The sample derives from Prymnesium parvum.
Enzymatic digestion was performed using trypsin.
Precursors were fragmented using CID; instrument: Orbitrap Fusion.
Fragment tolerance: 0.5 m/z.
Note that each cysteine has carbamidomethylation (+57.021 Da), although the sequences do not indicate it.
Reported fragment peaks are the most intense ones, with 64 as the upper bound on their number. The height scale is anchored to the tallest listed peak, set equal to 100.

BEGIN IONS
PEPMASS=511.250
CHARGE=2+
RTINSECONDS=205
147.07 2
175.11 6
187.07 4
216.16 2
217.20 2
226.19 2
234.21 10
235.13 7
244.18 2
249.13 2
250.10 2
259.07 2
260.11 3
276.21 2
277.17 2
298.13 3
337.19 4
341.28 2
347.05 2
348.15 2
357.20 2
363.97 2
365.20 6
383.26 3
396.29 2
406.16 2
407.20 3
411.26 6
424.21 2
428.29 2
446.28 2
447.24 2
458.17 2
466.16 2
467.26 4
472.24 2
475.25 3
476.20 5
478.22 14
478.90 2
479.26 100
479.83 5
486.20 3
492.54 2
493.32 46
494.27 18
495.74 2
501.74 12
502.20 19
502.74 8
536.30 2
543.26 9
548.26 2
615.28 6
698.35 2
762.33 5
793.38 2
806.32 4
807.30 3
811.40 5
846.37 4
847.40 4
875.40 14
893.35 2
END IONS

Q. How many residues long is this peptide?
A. Residues: 8.

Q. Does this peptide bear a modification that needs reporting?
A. Yes. On the peptide: oxidation on M6.

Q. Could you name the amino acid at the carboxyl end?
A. It is lysine (K).

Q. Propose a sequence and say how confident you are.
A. AEREEM(+15.99)LK (high, 99%)

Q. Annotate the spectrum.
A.
* 260.11 = y2+
* 407.20 = y3+
* 411.26 = y6++
* 486.20 = b4+
* 502.20 = precursor-H2O++
* 536.30 = y4+
* 615.28 = b5+
* 762.33 = b6+
* 847.40 = a7+
* 875.40 = b7+

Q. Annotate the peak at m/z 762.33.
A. m/z 762.33 is b6+: the first 6 residues (AEREEM), charge 1+.

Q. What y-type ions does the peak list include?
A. y2, y3, y4 and y6.

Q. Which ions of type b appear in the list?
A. b4, b5, b6 and b7.